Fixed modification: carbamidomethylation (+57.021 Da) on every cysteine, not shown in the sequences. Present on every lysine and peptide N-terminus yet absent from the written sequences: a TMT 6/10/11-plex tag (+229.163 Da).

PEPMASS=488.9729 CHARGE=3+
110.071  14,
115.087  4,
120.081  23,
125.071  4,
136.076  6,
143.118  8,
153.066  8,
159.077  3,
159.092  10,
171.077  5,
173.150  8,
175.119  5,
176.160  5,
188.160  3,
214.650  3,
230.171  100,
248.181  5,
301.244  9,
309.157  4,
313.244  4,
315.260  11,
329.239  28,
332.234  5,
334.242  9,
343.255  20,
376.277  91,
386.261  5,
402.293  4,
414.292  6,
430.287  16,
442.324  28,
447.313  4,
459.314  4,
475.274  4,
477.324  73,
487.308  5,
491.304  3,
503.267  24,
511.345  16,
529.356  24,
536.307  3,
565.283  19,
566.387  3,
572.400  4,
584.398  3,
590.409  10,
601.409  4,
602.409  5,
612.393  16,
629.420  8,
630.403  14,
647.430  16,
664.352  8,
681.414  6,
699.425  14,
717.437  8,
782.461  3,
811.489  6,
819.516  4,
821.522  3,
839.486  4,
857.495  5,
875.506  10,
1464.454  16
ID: VLSTSTGLTK
Confidence: 0.99
Other candidates: nothing close
Chemical formula: C59[13C]8H119N13[15N]2O20; Theoretical neutral mass: 1463.8965 Da; Precursor error: +0.3 ppm; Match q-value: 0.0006; Protein match: RNA-binding protein 26 (RBM26, Q5T8P6); Protein positions: 687-696; Taxon: Homo sapiens; Neutral mass: 1463.897 Da; Order not shown by the fragments: none
Interpreted peaks:
internal TG	159.077
intact tag	230.171
a1	301.244
b1	329.239
y1	376.277
b2	442.324
y2-H2O	459.314
y2	477.324
b3-H2O	511.345
b3	529.356
y3-H2O	572.400
y3	590.409
a4	602.409
b4-H2O	612.393
y4-H2O	629.420
b4	630.403
y4	647.430
b5-H2O	699.425
b5	717.437
b7-H2O	857.495
b7	875.506

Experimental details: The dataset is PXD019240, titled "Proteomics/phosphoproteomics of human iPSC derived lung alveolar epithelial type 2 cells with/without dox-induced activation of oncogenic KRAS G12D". The sample analysed here came from Homo sapiens. Experimental condition: strain: iPSC line with NKX2-1 GFP and SFTPC tdTomato reporters; material: iPSC-derived alveolar epithelial type 2 cells; genotype: doxycycline-inducible KRAS G12D in AAVS1; extract: whole proteome; tmt mix: doxycycline vs vehicle. For digestion, trypsin was used. Spectra were acquired on Q Exactive HF-X. Fragments with a clear isotope pattern were recalculated as singly charged ions.